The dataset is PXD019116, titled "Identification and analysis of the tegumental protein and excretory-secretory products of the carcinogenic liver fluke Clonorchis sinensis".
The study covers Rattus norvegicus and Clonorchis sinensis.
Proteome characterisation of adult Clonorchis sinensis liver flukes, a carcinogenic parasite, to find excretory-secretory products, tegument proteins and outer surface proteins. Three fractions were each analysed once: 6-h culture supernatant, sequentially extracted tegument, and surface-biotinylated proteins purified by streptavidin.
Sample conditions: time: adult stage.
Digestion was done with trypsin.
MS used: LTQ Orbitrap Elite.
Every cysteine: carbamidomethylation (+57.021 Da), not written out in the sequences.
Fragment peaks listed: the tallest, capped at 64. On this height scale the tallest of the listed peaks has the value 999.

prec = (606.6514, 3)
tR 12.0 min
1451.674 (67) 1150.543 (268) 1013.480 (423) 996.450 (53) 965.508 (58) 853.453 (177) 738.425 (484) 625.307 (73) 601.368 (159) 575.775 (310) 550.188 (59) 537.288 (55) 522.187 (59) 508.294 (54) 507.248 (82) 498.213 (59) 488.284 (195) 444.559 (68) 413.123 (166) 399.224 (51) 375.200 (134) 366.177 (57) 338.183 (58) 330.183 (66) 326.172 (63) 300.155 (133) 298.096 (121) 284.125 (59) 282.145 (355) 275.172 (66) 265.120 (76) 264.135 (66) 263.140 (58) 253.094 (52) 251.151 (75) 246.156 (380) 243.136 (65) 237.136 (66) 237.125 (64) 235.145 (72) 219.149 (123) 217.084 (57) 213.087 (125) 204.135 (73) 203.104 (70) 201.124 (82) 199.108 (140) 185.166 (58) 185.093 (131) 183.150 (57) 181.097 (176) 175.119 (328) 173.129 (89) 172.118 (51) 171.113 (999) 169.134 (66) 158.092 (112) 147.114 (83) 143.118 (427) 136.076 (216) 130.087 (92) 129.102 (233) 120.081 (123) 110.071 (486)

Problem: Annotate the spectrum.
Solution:
m/z 110.071: immonium H
m/z 143.118: a2
m/z 158.092: y1-NH3
m/z 171.113: b2
m/z 172.118: b2 iso1
m/z 173.129: internal TV-CO
m/z 175.119: y1
m/z 181.097: internal PT-H2O
m/z 185.093: internal TT-H2O
m/z 199.108: internal PT
m/z 201.124: internal TV
m/z 203.104: internal TT
m/z 237.136: internal VH
m/z 243.136: internal IE
m/z 246.156: y2
m/z 251.151: internal HL
m/z 253.094: internal DH
m/z 282.145: internal PTT-H2O
m/z 298.096: internal HC
m/z 300.155: internal PTT
m/z 338.183: internal TVH
m/z 366.177: internal DHL
m/z 375.200: y3
m/z 399.224: internal VPTT
m/z 413.123: internal HCD
m/z 488.284: y4
m/z 498.213: internal TVHC
m/z 507.248: y8²⁺
m/z 575.775: y9²⁺
m/z 601.368: y5
m/z 625.307: y10²⁺
m/z 738.425: y6
m/z 853.453: y7
m/z 996.450: y8-NH3
m/z 1013.480: y8
m/z 1150.543: y9

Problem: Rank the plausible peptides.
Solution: VAVPTTVHCDHLIEAR
Estimated confidence: 99%

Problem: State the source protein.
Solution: Aconitate hydratase, mitochondrial (CSKR_109602, A0A8T1MIP3, Clonorchis sinensis), residues 107 to 122 (shared; other genes: 1).

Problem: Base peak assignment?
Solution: m/z 171.113 is labelled b2, which refers to the first 2 residues (VA), charge 1+.

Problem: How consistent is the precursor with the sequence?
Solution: Taking 606.6491 as the calculated m/z, the error equals +3.8 ppm.